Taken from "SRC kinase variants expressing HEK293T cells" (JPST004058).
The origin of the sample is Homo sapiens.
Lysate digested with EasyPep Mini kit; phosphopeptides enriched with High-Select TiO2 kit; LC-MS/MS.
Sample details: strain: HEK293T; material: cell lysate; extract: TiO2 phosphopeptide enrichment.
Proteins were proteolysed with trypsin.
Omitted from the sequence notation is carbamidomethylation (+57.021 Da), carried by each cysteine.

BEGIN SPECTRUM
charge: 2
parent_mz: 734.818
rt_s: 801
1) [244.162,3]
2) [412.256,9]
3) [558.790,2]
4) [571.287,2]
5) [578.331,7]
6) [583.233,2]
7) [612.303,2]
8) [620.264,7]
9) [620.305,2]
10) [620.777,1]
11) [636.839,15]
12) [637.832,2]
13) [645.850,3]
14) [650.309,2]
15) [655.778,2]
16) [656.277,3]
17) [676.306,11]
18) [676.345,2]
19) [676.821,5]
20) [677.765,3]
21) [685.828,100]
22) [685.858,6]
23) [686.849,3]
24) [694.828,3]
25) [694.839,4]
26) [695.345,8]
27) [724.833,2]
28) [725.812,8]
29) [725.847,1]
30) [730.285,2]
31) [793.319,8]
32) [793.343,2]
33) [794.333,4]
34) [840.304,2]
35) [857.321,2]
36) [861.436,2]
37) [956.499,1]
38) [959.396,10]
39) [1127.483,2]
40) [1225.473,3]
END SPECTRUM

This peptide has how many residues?
Number of residues: 13.

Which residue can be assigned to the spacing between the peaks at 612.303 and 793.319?
Difference 181.016, in line with threonine (T) with phosphorylation (residue mass 181.014).

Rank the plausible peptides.
ASAPERT(ph)PS(ph)PAPK
Chance of being right: 98%

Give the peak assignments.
{"y2": 244.162, "y4": 412.256, "y6-H3PO4": 578.331, "b6": 612.303, "y10++": 620.264, "y12-H3PO4++": 650.309, "y11++": 655.778, "y11++ isotope": 656.277, "y6": 676.306, "parent-H3PO4++": 685.828, "b7-H3PO4": 695.345, "parent-H2O++": 725.812, "b7": 793.319, "y7-NH3": 840.304, "y7": 857.321, "b9-H3PO4": 959.396, "b11-H3PO4": 1127.483, "b11": 1225.473}

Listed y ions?
y2, y4, y6, y7, y10 and y11.